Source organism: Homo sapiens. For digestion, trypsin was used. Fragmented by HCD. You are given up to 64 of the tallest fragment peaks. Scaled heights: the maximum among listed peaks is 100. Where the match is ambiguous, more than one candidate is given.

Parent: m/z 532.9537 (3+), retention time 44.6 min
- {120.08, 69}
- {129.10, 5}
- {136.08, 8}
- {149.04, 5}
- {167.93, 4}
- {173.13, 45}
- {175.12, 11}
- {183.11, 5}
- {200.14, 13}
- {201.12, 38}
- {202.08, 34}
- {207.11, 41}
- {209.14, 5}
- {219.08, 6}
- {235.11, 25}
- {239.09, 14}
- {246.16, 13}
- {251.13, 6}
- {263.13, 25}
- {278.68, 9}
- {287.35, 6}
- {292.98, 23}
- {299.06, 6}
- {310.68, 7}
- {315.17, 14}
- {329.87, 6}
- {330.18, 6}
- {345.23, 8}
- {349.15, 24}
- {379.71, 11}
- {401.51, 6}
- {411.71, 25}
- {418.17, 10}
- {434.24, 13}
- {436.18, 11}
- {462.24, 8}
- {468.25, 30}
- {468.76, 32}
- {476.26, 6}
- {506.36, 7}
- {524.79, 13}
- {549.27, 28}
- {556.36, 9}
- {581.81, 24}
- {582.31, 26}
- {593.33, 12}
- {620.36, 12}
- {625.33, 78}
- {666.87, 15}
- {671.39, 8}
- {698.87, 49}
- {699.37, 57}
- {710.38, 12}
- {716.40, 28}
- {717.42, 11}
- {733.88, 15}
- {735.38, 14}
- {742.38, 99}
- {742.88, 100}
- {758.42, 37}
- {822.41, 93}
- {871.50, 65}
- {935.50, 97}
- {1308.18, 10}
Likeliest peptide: ISFSNIISDM(+15.99)KVAR - 99%
PTMs: oxidation on M10; Molecular formula: C69H117N19O22S; Calculated mass: 1595.8341 Da; Error: +3.2 ppm; Cleavages seen: 12 of 13; Protein's organism: Homo sapiens
Annotated peaks:
- {120.08, 69} immonium F
- {129.10, 5} ?
- {136.08, 8} ?
- {149.04, 5} ?
- {167.93, 4} ?
- {173.13, 45} a(2)
- {175.12, 11} y(1)
- {183.11, 5} b(2)-H2O
- {200.14, 13} ?
- {201.12, 38} b(2)
- {202.08, 34} int. SN
- {207.11, 41} int. SF-CO
- {209.14, 5} ?
- {219.08, 6} ?
- {235.11, 25} int. SF
- {239.09, 14} ?
- {246.16, 13} y(2)
- {251.13, 6} ?
- {263.13, 25} ?
- {278.68, 9} y(5)-CH4SO++
- {287.35, 6} ?
- {292.98, 23} ?
- {299.06, 6} ?
- {310.68, 7} y(5)++
- {315.17, 14} int. SNI
- {329.87, 6} ?
- {330.18, 6} b(3)-H2O
- {345.23, 8} y(3)
- {349.15, 24} int. FSN
- {379.71, 11} y(7)-CH4SO++
- {401.51, 6} ?
- {411.71, 25} y(7)++
- {418.17, 10} ?
- {434.24, 13} ?
- {436.18, 11} int. SFSN
- {462.24, 8} int. FSNI
- {468.25, 30} y(8)++
- {468.76, 32} y(8)++ isotope
- {476.26, 6} ?
- {506.36, 7} ?
- {524.79, 13} y(9)++
- {549.27, 28} b(5)
- {556.36, 9} y(5)-CH4SO
- {581.81, 24} y(10)++
- {582.31, 26} y(10)++ isotope
- {593.33, 12} y(11)-CH4SO++
- {620.36, 12} y(5)
- {625.33, 78} y(11)++
- {666.87, 15} y(12)-CH4SO++
- {671.39, 8} ?
- {698.87, 49} y(12)++
- {699.37, 57} y(12)++ isotope
- {710.38, 12} y(13)-CH4SO++
- {716.40, 28} ?
- {717.42, 11} ?
- {733.88, 15} y(13)-NH3++
- {735.38, 14} y(6)
- {742.38, 99} y(13)++
- {742.88, 100} y(13)++ isotope
- {758.42, 37} b(7)-NH3
- {822.41, 93} y(7)
- {871.50, 65} y(8)-CH4SO
- {935.50, 97} y(8)
- {1308.18, 10} ?